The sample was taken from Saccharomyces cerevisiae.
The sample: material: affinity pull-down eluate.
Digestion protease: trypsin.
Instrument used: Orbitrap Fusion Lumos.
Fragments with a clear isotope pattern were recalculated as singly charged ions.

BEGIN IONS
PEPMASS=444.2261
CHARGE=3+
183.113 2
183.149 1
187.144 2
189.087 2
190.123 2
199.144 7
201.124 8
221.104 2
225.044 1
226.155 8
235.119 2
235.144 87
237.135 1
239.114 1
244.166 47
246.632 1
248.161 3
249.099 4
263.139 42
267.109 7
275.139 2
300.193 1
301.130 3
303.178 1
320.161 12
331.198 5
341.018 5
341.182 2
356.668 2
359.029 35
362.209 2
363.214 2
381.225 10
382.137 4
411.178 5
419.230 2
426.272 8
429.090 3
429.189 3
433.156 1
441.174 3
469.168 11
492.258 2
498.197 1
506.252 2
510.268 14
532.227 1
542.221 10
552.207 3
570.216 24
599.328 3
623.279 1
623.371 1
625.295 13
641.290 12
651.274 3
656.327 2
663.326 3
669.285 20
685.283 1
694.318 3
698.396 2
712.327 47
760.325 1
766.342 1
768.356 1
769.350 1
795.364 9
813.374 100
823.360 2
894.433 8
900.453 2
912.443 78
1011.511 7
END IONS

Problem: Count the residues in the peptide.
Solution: A total of 12 residues.

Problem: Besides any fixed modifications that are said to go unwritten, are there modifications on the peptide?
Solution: None to report.

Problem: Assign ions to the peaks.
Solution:
183.113  internal VT-H2O
189.087  internal TS
199.144  internal VV
201.124  internal VT
226.155  y2-H2O
235.119  internal HP
235.144  internal VY-CO
239.114  internal EH-CO
244.166  y2
246.632  y4-H2O 2+
249.099  internal EH-H2O
263.139  internal VY
267.109  internal EH
300.193  internal VVT
320.161  b3
356.668  y6 2+
362.209  internal VYV
363.214  y3-H2O
381.225  y3
382.137  internal DEH
419.230  b4
433.156  internal TSDE
469.168  internal SDEH
492.258  y4-H2O
510.268  y4
625.295  y5
694.318  y6-H2O
712.327  y6
795.364  y7-H2O
813.374  y7
894.433  y8-H2O
912.443  y8
1011.511  y9

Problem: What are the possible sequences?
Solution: GVYVVTSDEHPK
Confidence: confident

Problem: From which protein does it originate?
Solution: NAD-dependent histone deacetylase SIR2 (SIR2, P06700), residues 549 to 560.

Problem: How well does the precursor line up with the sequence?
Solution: 0.0 ppm, based on a calculated m/z of 444.2261.

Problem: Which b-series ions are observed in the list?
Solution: b3 and b4.

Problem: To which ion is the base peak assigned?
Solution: m/z 813.374 corresponds to y7, i.e. the last 7 residues (TSDEHPK), charge 1+.